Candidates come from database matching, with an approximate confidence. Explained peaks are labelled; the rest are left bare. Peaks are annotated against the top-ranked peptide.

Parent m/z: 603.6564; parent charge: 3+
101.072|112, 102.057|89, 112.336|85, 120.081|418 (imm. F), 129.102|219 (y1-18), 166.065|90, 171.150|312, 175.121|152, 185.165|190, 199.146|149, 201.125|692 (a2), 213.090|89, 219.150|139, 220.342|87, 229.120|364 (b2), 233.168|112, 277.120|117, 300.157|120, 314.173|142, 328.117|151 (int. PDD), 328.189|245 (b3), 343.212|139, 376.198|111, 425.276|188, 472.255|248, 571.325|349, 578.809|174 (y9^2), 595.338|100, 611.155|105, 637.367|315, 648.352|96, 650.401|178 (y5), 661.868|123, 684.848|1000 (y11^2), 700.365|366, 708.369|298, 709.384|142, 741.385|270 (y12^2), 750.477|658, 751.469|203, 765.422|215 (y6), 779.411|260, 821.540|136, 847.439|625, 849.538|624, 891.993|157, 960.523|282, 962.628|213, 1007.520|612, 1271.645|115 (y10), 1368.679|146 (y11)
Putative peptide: DIVLPDDYLDFSLRK
Est. probability: 0.99
Modifications: none | Chemical formula: C83H129N19O26 | Calculated monoisotopic mass: 1807.9356 Da | Mass error: +6.5 ppm | Matched intensity: 33% | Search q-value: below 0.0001 | Source protein: Nucleoside phosphorylase domain protein (DEACI_1968, A0A8S0X675) | Location: 135-149 | Organism: Acididesulfobacillus acetoxydans | Order not shown by the fragments: D1-I2, D7-L9, F11-K15
Probably mixed in: RQLAPAIVLFEVEAPR, 3+, precursor 603.69. Ions: 175.121 y1, 343.212 y3, 472.255 y4, 571.325 y5, 700.365 y6, 847.439 y7, 849.538 b8, 960.523 y8, 962.628 b9

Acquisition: Source organism: Acididesulfobacillus acetoxydans. Recorded for this sample: strain: DSM 29876; material: cells; medium: anoxic basal medium with glycerol and yeast extract; time: mid-exponential phase; treatment: nitrate as electron acceptor (20 mM nitrate). Cleavage enzyme: trypsin. Recorded with HCD fragmentation (instrument: Orbitrap Exploris 480).